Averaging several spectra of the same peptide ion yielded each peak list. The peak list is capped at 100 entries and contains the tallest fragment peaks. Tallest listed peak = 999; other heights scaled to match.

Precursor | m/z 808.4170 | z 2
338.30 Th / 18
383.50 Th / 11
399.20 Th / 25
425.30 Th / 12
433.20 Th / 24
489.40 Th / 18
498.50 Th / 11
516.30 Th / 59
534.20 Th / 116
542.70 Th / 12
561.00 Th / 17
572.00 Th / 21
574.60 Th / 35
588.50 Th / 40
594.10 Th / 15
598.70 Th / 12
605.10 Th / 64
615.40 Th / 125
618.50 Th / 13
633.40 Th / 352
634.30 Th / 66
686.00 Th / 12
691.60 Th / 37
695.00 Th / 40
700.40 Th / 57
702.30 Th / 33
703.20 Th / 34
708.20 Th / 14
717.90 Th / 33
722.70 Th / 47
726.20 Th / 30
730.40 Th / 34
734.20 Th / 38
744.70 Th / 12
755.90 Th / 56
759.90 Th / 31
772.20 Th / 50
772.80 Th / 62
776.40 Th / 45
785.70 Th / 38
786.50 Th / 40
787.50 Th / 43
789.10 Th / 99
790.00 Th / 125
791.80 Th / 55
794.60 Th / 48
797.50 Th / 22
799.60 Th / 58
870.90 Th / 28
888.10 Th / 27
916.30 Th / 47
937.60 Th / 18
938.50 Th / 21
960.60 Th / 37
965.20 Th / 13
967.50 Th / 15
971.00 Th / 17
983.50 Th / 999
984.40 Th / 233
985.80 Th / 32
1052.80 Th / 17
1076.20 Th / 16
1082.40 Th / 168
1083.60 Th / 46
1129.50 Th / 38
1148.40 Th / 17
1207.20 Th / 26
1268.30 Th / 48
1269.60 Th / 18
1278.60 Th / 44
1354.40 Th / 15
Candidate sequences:
1. SFLWVPVSQYAYR - 0.99
PTMs: none; Matched intensity: 57%; Taxon: Schizosaccharomyces pombe
Identified fragments: b4-H2O = 516.30, b4 = 534.20, b5-H2O = 615.40, b5 = 633.40, b5 iso1 = 634.30, y5 = 700.40, b6 = 730.40, y6 = 787.50, b8 = 916.30, y8 = 983.50, y8 iso1 = 984.40, y9 = 1082.40, y9 iso1 = 1083.60, b11 = 1278.60

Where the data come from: Sample from Schizosaccharomyces pombe. Fragmentation by CID. Fragment masses are of low resolution, good to about 0.5 m/z.